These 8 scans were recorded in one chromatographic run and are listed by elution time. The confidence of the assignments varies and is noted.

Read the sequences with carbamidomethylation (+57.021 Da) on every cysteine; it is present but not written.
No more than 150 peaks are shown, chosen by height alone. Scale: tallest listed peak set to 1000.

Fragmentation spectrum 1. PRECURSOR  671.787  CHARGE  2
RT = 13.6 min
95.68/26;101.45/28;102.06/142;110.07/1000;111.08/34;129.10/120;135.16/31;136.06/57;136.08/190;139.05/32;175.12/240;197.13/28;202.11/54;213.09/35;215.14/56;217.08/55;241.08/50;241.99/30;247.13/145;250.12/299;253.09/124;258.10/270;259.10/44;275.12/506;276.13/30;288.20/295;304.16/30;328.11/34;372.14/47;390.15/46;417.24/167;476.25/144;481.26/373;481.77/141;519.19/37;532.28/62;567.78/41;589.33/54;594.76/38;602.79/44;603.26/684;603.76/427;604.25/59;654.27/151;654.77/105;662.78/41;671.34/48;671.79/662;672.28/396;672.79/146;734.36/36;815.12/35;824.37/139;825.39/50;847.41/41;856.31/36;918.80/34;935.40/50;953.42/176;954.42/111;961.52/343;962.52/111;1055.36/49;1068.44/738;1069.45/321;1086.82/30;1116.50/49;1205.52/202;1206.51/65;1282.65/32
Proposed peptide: HHDEYEDEIR [0.99]
Molecular formula: C56H79N17O22 | Bond coverage: 8 of 9 | Measured neutral mass: 1341.559 Da
Interpreted peaks:
102.06 imm(E)
110.07 imm(H)
111.08 imm(H) isotope
136.08 imm(Y)
175.12 y1
247.13 a2
253.09 int(HD)
275.12 b2
276.13 b2 isotope
288.20 y2
372.14 b3-H2O
390.15 b3
417.24 y3
532.28 y4
603.26 y9++
603.76 y9++ isotope
662.78 p-H2O++
671.79 p++
824.37 y6
935.40 y7-H2O
953.42 y7
954.42 y7 isotope
1055.36 b8
1068.44 y8
1069.45 y8 isotope
1205.52 y9

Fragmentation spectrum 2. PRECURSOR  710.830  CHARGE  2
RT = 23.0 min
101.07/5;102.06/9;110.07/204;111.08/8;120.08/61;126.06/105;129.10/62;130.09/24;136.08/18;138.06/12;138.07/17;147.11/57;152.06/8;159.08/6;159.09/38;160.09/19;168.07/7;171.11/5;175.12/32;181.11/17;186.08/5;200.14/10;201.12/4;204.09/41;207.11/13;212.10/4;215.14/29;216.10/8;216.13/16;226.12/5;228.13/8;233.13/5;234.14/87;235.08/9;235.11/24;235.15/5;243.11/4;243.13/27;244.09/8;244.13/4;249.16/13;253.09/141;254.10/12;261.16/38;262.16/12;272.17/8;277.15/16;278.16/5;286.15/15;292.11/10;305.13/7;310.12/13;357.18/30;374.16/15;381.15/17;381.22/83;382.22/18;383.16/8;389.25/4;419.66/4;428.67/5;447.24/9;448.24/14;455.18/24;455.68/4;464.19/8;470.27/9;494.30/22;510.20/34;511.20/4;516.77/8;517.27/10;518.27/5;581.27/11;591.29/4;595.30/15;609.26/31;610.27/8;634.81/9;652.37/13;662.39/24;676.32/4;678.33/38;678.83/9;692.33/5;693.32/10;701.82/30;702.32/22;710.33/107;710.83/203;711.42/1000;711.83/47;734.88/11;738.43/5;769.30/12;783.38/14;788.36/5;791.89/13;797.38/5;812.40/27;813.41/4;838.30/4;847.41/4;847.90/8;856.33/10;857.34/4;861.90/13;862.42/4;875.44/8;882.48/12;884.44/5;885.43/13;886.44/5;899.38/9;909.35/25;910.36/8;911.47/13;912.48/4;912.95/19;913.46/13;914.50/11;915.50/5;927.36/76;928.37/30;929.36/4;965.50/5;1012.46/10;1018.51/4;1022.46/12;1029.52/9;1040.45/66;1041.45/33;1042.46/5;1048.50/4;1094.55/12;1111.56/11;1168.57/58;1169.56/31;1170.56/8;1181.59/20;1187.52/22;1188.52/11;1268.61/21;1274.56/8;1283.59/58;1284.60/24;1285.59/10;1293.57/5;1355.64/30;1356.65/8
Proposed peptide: HDGAEVCSAIFSK [0.99]
Molecular formula: C60H93N17O21S | Bond coverage: 12 of 12 | Measured neutral mass: 1419.645 Da
Interpreted peaks:
102.06 imm(E)
110.07 imm(H)
111.08 imm(H) isotope
120.08 imm(F)
129.10 y1-H2O
130.09 y1-NH3
147.11 y1
159.08 int(SA)
207.11 int(FS-CO)
216.13 y2-H2O
234.14 y2
235.08 b2-H2O
235.11 int(FS)
235.15 y2 isotope
244.09 int(DGA)
253.09 b2
254.10 b2 isotope
292.11 b3-H2O
305.13 b6++
310.12 b3
357.18 int(GAEV)
381.15 b4
381.22 y3
382.22 y3 isotope
419.66 b8-H2O++
428.67 b8++
447.24 y8-H2O++
455.18 b9-H2O++
455.68 b9-H2O++ isotope
464.19 b9++
494.30 y4
510.20 b5
511.20 b5 isotope
581.27 a6
609.26 b6
610.27 b6 isotope
652.37 y6
701.82 p-H2O++
702.32 p-H2O++ isotope
710.83 p++
769.30 b7
812.40 y7
813.41 y7 isotope
856.33 b8
857.34 b8 isotope
909.35 b9-H2O
910.36 b9-H2O isotope
911.47 y8
912.48 y8 isotope
927.36 b9
928.37 b9 isotope
1012.46 a10
1022.46 b10-H2O
1040.45 b10
1041.45 b10 isotope
1042.46 b10 2nd isotope
1111.56 y10
1168.57 y11
1169.56 y11 isotope
1170.56 y11 2nd isotope
1187.52 b11
1188.52 b11 isotope
1274.56 b12
1283.59 y12
1284.60 y12 isotope

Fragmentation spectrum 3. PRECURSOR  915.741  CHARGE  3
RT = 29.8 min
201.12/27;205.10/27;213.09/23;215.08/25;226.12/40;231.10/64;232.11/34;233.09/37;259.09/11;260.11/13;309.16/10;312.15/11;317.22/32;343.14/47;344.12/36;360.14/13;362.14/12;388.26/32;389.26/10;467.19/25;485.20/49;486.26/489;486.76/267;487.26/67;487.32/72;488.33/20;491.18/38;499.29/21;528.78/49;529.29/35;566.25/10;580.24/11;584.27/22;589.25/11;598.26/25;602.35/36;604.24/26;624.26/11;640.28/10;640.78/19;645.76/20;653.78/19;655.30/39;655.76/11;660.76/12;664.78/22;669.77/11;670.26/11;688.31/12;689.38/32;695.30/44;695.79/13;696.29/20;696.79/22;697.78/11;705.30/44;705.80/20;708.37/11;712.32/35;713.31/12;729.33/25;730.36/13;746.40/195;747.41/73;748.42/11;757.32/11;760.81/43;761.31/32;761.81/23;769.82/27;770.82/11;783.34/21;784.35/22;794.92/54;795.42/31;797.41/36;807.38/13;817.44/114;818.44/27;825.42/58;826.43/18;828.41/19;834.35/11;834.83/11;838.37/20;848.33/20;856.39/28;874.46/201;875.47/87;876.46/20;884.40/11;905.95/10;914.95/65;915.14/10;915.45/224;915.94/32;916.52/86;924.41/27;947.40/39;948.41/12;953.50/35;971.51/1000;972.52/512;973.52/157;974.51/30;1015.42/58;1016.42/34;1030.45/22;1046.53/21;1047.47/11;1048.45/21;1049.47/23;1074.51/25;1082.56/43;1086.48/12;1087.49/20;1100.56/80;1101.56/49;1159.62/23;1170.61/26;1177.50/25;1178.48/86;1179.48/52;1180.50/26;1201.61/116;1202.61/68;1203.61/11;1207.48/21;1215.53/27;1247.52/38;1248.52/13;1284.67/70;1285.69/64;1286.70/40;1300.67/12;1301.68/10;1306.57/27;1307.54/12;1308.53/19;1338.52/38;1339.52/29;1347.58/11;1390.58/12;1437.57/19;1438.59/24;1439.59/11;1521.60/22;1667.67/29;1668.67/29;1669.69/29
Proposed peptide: (carb)-MTEEPLM(ox)CAYCVTEPGAGSDVAGIK [0.45] / (carb)-M(ox)TEEPLMCAYCVTEPGAGSDVAGIK [0.45]
Localization is not certain.
Measured neutral mass: 2744.201 Da
Interpreted peaks for the leading candidate:
201.12 int(VT)
213.09 int(TE-H2O)
226.12 int(PGA)
231.10 int(TE)
232.11 int(CV-CO)
259.09 int(EE)
260.11 int(CV)
317.22 y3
360.14 int(TEE)
388.26 y4
389.26 y4 isotope
485.20 int(PGAGSD)
486.26 y11++
486.76 y11++ isotope
487.26 y11++ 2nd isotope
487.32 y5
488.33 y5 isotope
589.25 int(PLM(ox)CA)
602.35 y6
689.38 y7
746.40 y8
747.41 y8 isotope
748.42 y8 2nd isotope
817.44 y9
874.46 y10
875.47 y10 isotope
953.50 y11-H2O
971.51 y11
972.52 y11 isotope
973.52 y11 2nd isotope
974.51 y11 3rd isotope
1049.47 y20-NH3++
1100.56 y12
1201.61 y13
1202.61 y13 isotope
1203.61 y13 2nd isotope
1300.67 y14
1301.68 y14 isotope

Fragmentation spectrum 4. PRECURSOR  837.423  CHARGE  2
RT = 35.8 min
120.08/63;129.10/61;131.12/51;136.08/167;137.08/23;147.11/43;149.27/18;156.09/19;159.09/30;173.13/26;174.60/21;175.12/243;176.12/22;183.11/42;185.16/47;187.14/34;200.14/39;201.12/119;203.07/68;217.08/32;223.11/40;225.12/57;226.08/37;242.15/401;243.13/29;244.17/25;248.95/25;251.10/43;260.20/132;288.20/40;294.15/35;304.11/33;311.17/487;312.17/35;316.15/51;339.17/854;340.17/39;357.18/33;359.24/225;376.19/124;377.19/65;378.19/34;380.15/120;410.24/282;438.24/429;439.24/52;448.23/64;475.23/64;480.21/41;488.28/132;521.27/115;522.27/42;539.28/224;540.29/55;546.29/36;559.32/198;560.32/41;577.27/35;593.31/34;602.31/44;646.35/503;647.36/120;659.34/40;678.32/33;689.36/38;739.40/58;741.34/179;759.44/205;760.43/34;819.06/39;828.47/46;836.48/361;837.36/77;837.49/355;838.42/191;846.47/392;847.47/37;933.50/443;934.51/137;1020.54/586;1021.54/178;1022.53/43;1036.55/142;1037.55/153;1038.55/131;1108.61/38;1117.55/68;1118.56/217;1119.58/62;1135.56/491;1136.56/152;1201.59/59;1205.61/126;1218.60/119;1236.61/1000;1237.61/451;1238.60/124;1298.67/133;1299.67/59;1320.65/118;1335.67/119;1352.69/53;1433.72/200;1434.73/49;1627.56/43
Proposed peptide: (pyro)-QNIVTDSSSLSAEAIR [0.99]
Molecular formula: C69H116N20O28 | Bond coverage: 14 of 15 | Measured neutral mass: 1672.831 Da
Interpreted peaks:
173.13 int(VT-CO)
175.12 y1
176.12 y1 isotope
183.11 int(VT-H2O)
201.12 int(VT)
203.07 int(DS)
217.08 int(TD)
226.08 b2
288.20 y2
304.11 int(TDS)
311.17 a3
312.17 a3 isotope
316.15 int(VTD)
339.17 b3
340.17 b3 isotope
359.24 y3
438.24 b4
439.24 b4 isotope
488.28 y4
521.27 b5-H2O
539.28 b5
540.29 b5 isotope
559.32 y5
560.32 y5 isotope
646.35 y6
647.36 y6 isotope
659.34 y13-H2O++
741.34 b7
759.44 y7
846.47 y8
847.47 y8 isotope
933.50 y9
934.51 y9 isotope
1020.54 y10
1021.54 y10 isotope
1022.53 y10 2nd isotope
1117.55 y11-H2O
1135.56 y11
1136.56 y11 isotope
1218.60 y12-H2O
1236.61 y12
1237.61 y12 isotope
1335.67 y13

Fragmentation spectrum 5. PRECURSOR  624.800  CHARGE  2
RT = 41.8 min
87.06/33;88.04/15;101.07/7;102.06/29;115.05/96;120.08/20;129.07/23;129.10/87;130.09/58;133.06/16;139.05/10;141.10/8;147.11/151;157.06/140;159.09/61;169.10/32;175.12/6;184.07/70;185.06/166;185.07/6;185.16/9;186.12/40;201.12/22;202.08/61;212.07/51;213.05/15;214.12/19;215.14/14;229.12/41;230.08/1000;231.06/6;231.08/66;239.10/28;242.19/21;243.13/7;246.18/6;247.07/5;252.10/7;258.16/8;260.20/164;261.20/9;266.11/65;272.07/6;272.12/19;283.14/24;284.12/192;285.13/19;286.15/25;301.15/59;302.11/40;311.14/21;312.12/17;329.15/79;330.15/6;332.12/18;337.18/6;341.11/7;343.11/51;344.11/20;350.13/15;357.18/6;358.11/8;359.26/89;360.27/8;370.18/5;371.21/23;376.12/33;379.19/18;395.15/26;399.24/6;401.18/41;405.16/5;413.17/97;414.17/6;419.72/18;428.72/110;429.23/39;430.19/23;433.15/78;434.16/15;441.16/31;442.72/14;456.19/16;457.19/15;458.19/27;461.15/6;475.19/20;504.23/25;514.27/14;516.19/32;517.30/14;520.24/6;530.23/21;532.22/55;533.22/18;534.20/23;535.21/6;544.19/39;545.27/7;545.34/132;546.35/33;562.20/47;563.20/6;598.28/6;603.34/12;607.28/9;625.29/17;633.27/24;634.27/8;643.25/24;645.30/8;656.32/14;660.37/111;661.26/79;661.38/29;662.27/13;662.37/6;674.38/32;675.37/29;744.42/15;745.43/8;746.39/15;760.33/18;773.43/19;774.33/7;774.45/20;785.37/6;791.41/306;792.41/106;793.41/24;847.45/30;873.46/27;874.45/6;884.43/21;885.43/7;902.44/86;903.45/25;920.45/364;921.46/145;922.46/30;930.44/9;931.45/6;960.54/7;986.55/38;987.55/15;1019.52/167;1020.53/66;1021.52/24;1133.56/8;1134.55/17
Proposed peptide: NN(deam)VEMDWVLK [0.90] / N(deam)NVEMDWVLK [0.10]
Localization is not certain.
Molecular formula: C55H85N13O18S | Bond coverage: 9 of 9 | Measured neutral mass: 1247.585 Da
Interpreted peaks for the leading candidate:
87.06 a1
88.04 imm(D)
102.06 imm(E)
129.10 y1-H2O
130.09 y1-NH3
147.11 y1
159.09 imm(W)
201.12 int(VE-CO)
202.08 a2
212.07 b2-H2O
213.05 b2-NH3
229.12 int(VE)
230.08 b2
231.08 b2 isotope
242.19 y2-H2O
247.07 int(MD)
258.16 int(WV-CO)
260.20 y2
261.20 y2 isotope
286.15 int(WV)
301.15 a3
302.11 int(DW)
311.14 b3-H2O
312.12 b3-NH3
329.15 b3
330.15 b3 isotope
358.11 int(EMD-H2O)
359.26 y3
360.27 y3 isotope
376.12 int(EMD)
399.24 int(WVL)
401.18 int(DWV)
430.19 a4
433.15 int(MDW)
434.16 int(MDW) isotope
441.16 b4-NH3
458.19 b4
475.19 int(N(deam)VEM)
514.27 int(DWVL)
532.22 int(MDWV)
533.22 int(MDWV) isotope
545.34 y4
546.35 y4 isotope
562.20 int(EMDW)
563.20 int(EMDW) isotope
660.37 y5
661.38 y5 isotope
791.41 y6
792.41 y6 isotope
793.41 y6 2nd isotope
902.44 y7-H2O
903.45 y7-H2O isotope
920.45 y7
921.46 y7 isotope
922.46 y7 2nd isotope
1019.52 y8
1020.53 y8 isotope
1134.55 y9

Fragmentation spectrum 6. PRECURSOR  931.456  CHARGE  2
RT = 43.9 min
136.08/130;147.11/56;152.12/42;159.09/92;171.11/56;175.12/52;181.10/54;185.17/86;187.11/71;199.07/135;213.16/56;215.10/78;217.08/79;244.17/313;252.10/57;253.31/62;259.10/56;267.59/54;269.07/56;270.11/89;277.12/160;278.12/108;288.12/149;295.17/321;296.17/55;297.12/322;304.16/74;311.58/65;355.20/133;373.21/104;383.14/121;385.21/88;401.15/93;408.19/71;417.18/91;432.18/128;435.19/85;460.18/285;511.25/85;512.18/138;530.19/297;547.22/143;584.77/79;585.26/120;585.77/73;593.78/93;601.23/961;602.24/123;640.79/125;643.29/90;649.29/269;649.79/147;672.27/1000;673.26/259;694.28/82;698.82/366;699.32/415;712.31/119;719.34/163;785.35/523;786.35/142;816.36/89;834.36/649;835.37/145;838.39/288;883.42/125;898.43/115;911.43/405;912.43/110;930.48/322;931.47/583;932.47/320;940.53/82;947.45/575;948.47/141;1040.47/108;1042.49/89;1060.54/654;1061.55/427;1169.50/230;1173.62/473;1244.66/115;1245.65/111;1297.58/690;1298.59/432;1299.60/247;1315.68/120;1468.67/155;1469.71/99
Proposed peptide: CAVSEAAIILN(deam)SCVEPK [0.99]
Molecular formula: C78H132N20O28S2 | Bond coverage: 10 of 16 | Measured neutral mass: 1860.897 Da
Interpreted peaks:
147.11 y1
244.17 y2
270.11 int(SEA-H2O)
288.12 int(SEA)
355.20 y3-H2O
373.21 y3
385.21 int(EAAI)
547.22 b5
719.34 y6
816.36 y7-H2O
834.36 y7
835.37 y7 isotope
947.45 y8
1060.54 y9
1061.55 y9 isotope
1173.62 y10
1244.66 y11

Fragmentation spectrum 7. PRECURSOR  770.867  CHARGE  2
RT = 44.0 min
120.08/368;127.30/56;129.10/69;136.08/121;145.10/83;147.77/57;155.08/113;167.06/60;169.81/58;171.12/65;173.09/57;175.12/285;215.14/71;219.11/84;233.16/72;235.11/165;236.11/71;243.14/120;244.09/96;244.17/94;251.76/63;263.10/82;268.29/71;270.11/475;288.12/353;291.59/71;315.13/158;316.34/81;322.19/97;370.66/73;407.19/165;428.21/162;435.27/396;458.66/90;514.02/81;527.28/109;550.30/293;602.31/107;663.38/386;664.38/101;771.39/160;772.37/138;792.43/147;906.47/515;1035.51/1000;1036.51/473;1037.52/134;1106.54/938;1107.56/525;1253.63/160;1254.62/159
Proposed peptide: ATDFAENELDLFR [0.99]
Molecular formula: C68H101N17O24 | Bond coverage: 11 of 12 | Measured neutral mass: 1539.719 Da
Interpreted peaks:
120.08 imm(F)
145.10 a2
155.08 b2-H2O
173.09 b2
175.12 y1
215.14 int(EL-CO)
219.11 int(FA)
235.11 int(DF-CO)
243.14 int(EL)
244.09 int(EN)
263.10 int(DF)
270.11 b3-H2O
288.12 b3
315.13 int(AEN)
322.19 y2
435.27 y3
550.30 y4
663.38 y5
664.38 y5 isotope
792.43 y6
906.47 y7
1035.51 y8
1036.51 y8 isotope
1037.52 y8 2nd isotope
1106.54 y9
1253.63 y10
1254.62 y10 isotope

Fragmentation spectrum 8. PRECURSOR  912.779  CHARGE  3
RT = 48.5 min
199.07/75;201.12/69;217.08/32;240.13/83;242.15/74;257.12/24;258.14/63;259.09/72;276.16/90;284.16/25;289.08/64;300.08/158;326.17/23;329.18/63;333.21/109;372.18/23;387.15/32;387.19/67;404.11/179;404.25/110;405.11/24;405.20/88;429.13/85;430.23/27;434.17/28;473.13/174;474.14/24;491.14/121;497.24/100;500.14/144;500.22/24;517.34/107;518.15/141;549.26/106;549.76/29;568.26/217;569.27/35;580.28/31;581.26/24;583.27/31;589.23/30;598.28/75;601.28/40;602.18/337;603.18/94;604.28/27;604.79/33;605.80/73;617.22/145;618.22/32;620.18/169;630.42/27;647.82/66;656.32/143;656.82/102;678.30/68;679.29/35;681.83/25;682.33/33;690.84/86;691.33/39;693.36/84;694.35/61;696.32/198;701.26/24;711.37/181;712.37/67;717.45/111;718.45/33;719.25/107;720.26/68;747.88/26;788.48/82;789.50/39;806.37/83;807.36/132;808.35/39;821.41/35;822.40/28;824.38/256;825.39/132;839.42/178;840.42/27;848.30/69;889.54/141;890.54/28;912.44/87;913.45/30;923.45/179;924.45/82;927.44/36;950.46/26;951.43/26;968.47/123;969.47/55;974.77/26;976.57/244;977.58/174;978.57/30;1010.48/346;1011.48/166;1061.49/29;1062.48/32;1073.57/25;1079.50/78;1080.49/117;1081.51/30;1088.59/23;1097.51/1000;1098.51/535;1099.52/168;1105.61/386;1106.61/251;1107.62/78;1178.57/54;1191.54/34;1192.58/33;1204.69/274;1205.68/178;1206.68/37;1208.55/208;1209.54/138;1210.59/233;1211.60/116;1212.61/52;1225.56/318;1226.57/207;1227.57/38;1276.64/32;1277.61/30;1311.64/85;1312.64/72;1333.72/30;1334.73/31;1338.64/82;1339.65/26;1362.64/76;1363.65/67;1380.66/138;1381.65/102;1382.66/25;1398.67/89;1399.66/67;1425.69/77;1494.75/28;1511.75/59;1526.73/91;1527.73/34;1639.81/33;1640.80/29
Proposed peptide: (pyro)-QKQETLQEEITSLQSSVQQYEEK [0.99]
Molecular formula: C116H186N30O46 | Bond coverage: 19 of 22 | Measured neutral mass: 2735.315 Da
Interpreted peaks:
201.12 int(SL)
240.13 b2
242.15 int(LQ)
257.12 int(QQ)
258.14 y2-H2O
259.09 int(EE)
276.16 y2
329.18 int(SLQ)
372.18 int(EEI)
387.19 y3-H2O
405.20 y3
430.23 int(TSLQ)
497.24 b4
549.26 b9++
549.76 b9++ isotope
568.26 y4
569.27 y4 isotope
580.28 b5-H2O
581.26 b5-NH3
598.28 b5
604.28 y10-H2O++
605.80 b10++
656.32 b11++
656.82 b11++ isotope
678.30 y5-H2O
679.29 y5-NH3
690.84 b12-H2O++
691.33 b12-H2O++ isotope
693.36 b6-H2O
694.35 b6-H2O isotope
696.32 y5
711.37 b6
712.37 b6 isotope
806.37 y6-H2O
807.36 y6-NH3
821.41 b7-H2O
822.40 b7-NH3
824.38 y6
825.39 y6 isotope
839.42 b7
923.45 y7
924.45 y7 isotope
950.46 b8-H2O
951.43 b8-NH3
968.47 b8
969.47 b8 isotope
1010.48 y8
1011.48 y8 isotope
1079.50 b9-H2O
1080.49 b9-NH3
1097.51 b9
1098.51 b9 isotope
1099.52 b9 2nd isotope
1192.58 b10-H2O
1208.55 y10-NH3
1210.59 b10
1211.60 b10 isotope
1212.61 b10 2nd isotope
1225.56 y10
1226.57 y10 isotope
1227.57 y10 2nd isotope
1311.64 b11
1312.64 b11 isotope
1338.64 y11
1339.65 y11 isotope
1380.66 b12-H2O
1381.65 b12-H2O isotope
1382.66 b12-H2O 2nd isotope
1398.67 b12
1425.69 y12
1511.75 b13
1526.73 y13
1527.73 y13 isotope
1639.81 b14
1640.80 b14 isotope

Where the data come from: Sample source (organism): Homo sapiens. Sample details: run type: fraction series; strain: Hep3B; material: cells; health: hepatocellular carcinoma; method: Q Exactive, data-dependent LC-MS/MS; fraction: fraction 2. Precursors were fragmented using HCD.